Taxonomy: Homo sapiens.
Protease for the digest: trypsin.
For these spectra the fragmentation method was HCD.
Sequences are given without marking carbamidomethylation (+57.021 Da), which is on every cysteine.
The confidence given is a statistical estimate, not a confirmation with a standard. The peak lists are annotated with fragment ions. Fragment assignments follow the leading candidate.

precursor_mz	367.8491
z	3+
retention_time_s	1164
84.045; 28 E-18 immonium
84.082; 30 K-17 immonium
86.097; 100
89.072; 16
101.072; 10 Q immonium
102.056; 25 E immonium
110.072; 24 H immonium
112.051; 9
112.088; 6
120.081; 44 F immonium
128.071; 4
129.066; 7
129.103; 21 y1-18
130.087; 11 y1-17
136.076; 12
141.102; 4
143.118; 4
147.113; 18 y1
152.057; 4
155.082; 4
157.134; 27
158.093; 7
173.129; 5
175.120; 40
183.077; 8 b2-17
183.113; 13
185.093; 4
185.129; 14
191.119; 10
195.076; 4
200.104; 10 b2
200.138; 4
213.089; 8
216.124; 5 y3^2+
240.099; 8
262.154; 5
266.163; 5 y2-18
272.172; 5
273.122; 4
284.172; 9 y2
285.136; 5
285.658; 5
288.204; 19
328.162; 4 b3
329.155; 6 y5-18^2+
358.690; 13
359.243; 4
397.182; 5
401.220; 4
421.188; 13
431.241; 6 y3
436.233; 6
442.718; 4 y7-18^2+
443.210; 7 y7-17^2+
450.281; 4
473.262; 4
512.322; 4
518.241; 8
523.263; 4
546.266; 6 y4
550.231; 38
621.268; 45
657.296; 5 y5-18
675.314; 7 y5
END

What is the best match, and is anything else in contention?
AQQVEDFHK
Assignment confidence: 99%